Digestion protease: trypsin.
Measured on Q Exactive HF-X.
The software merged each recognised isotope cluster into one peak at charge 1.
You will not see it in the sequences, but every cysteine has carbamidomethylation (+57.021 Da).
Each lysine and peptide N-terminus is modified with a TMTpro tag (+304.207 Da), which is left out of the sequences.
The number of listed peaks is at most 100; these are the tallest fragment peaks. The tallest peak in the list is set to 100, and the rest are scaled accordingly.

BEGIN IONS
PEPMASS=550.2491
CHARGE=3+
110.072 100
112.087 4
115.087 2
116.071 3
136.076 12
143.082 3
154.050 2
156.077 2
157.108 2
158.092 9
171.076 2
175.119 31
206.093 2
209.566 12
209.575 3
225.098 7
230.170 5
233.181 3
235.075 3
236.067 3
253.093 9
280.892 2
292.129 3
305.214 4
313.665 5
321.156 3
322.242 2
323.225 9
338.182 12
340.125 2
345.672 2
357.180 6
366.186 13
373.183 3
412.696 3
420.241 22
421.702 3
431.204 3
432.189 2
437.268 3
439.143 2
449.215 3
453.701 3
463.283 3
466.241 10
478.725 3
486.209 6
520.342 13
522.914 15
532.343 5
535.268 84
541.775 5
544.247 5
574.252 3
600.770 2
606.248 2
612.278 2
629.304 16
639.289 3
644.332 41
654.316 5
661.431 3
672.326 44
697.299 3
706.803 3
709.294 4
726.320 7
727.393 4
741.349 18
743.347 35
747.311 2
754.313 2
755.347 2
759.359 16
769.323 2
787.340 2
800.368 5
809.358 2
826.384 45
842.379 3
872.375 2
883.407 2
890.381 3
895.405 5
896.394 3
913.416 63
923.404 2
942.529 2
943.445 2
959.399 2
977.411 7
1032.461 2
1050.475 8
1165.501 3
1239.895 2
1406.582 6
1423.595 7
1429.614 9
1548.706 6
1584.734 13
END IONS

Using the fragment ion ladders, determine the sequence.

Converting the precursor at m/z 550.2491 (3+) to neutral mass gives 1647.725 Da.

y series, read from the C-terminus, starting from water plus a proton (19.018):
y1 175.119: +156.101 = R
y2 338.182: +163.063 = Y
y3 466.241: +128.059 = Q
y4 629.304: +163.063 = Y
y5 743.347: +114.043 = N
y6 890.381: +147.034 = M(+15.99)
y7 977.411: +87.030 = S
Between the last y ion and the whole peptide (MH+): 671.32 = a gap, left open

b-ion ladder, read starting at the N-terminus, from a single proton (1.007):
b1 420.241: +419.234 = possibly D, after taking off the terminal +304.21
b2 535.268: +115.027 = D
b3 672.326: +137.058 = H
b4 759.359: +87.033 = S

Result: [419.234]DHSM[+15.9949]NYQYR, incomplete where a mass is shown.

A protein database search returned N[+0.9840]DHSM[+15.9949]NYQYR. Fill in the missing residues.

The gap of 419.234 is [+304.2071]-N[+0.9840], calculated 419.234.
The peptide's calculated mass is 1647.727 Da.

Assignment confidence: confident
Peak assignments:
mz,ion
110.072,imm. H
535.268,b2+
913.416,y7-CH4SO+
826.384,y6-CH4SO+
672.326,b3+
644.332,a3+
743.347,y5+
175.119,y1+
420.241,b1+
741.349,b4-H2O+
629.304,y4+
759.359,b4+
338.182,y2+
136.076,imm. Y
466.241,y3+
253.093,DH internal
158.092,y1-NH3+
1050.475,y8-CH4SO+
225.098,HS internal
977.411,y7+
726.320,y5-NH3+
544.247,precursor-H2O+++
654.316,b3-H2O+
112.087,imm. R-NH3
305.214,tag ion
321.156,y2-NH3+
292.129,YQ internal
453.701,b5++
235.075,SM[+15.9949] internal
890.381,y6+
449.215,y3-NH3+
1165.501,b7-H2O+
157.108,y1-H2O+
340.125,DHS internal
959.399,y7-H2O+
606.248,y9-H2O++
612.278,y4-NH3+